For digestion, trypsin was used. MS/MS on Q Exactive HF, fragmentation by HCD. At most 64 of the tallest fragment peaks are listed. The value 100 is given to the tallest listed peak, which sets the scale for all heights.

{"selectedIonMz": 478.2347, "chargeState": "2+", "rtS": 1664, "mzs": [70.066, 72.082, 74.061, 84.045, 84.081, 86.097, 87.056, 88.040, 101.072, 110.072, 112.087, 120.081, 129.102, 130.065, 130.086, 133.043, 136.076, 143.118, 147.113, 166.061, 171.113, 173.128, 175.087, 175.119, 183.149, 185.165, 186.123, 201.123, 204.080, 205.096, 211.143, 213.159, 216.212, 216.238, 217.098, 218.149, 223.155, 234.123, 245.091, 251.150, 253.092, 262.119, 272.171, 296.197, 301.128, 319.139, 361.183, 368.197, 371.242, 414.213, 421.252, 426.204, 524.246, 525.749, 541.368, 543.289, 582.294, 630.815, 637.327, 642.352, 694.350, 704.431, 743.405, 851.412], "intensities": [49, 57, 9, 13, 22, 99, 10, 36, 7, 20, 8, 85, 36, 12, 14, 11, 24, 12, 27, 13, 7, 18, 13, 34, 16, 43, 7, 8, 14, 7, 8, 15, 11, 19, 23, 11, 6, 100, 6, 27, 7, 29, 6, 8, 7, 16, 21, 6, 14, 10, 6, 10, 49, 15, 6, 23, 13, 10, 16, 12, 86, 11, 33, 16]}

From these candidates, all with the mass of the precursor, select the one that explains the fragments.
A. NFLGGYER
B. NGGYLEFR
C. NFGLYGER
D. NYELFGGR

C. The counts of b and y ions that match are 4 for A, 1 for B, 7 for C and 1 for D.

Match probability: 99%
Fragment assignments: Imm-E-H2O at 84.045; Imm-L/I at 86.097; a1 at 87.056; Imm-R-NH3 at 112.087; Imm-F at 120.081; Imm-Y at 136.076; GL-CO internal at 143.118; GL internal at 171.113; y1 at 175.119; FG internal at 205.096; a2 at 234.123; b2-NH3 at 245.091; b2 at 262.119; b3-H2O at 301.128; b3 at 319.139; y3 at 361.183; b4-H2O at 414.213; y4 at 524.246; y5 at 637.327; y6 at 694.350
Probable second peptide in the scan: VLTVGDVPR (2+), giving b2 at 213.159; y2 at 272.171; y3 at 371.242; y5 at 543.289; y6 at 642.352; y7 at 743.405